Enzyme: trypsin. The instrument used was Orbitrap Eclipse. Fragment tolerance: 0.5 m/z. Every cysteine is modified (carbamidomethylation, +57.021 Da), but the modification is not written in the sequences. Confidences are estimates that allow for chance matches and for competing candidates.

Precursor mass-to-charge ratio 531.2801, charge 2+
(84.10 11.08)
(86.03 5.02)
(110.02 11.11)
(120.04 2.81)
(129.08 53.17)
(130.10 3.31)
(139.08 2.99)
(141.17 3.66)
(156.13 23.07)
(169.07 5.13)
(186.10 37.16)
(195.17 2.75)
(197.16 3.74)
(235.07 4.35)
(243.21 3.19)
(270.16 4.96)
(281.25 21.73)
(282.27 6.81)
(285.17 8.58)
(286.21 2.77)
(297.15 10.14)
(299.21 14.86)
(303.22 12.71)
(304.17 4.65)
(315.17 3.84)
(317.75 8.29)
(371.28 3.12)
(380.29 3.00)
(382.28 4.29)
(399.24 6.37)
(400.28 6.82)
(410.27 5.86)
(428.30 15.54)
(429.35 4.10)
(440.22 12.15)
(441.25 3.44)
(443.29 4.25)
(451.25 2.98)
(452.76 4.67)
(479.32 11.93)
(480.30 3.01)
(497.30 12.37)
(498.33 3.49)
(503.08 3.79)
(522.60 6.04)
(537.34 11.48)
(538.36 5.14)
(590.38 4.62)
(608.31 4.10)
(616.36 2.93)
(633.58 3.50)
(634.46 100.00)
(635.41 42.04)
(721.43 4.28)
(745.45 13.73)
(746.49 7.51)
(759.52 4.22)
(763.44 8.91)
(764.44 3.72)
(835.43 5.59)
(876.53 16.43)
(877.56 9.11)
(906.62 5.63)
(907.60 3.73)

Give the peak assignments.
mz,ion
156.13,y(1)+ +H
303.22,y(2)+ +F
440.22,y(3)+ +H
537.34,y(4)+ +P
634.46,y(5)+ +P
317.75,y(5)++
763.44,y(6)+ +E
382.28,y(6)++
876.53,y(7)+ +L
186.10,b(2)+ +GK
299.21,b(3)+ +L
428.30,b(4)+ +E
759.52,b(7)+ +PPH
906.62,b(8)+ +F
285.17,y(2)-H2O+
616.36,y(5)-H2O+
745.45,y(6)-H2O+
169.07,b(2)-NH3+
281.25,b(3)-H2O+
410.27,b(4)-H2O+
400.28,a(4)+
110.02,immonium H
429.35,b(4)+ iso1
441.25,y(3)+ iso1
538.36,y(4)+ iso1
635.41,y(5)+ iso1
746.49,y(6)-H2O+ iso1
764.44,y(6)+ iso1
877.56,y(7)+ iso1
907.60,b(8)+ iso1

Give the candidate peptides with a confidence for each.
{"GKLEPPHFH": 0.99}

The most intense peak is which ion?
That's y(5)+ at m/z 634.46, in other words the last 5 residues (PPHFH), charge 1+.

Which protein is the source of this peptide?
Uncharacterized protein (TGME49_264040, S8F8E7), residues 212 to 220.

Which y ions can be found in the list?
y1, y2, y3, y4, y5, y6 and y7.

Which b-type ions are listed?
b2, b3, b4, b7 and b8.